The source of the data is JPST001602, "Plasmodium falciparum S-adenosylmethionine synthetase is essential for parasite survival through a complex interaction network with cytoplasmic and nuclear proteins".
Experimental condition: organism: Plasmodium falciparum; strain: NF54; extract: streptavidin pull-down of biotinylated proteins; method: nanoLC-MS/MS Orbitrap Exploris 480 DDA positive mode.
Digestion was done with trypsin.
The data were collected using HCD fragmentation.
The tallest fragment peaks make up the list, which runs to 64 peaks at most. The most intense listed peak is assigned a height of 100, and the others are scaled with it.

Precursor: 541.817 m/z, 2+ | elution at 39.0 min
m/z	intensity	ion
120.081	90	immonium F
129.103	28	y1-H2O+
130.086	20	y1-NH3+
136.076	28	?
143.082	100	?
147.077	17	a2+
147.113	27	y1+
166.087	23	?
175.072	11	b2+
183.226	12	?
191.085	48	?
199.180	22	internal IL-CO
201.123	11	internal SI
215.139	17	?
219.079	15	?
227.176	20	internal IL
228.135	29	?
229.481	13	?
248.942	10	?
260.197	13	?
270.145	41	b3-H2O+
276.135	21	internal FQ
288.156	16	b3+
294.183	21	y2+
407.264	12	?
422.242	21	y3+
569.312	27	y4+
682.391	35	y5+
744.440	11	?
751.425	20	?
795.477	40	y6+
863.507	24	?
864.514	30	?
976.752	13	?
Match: SSILLFQFK, near certain, 99%
Modified residues: none
Molecular formula: C53H83N11O13
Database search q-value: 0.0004
Order not shown by the fragments: none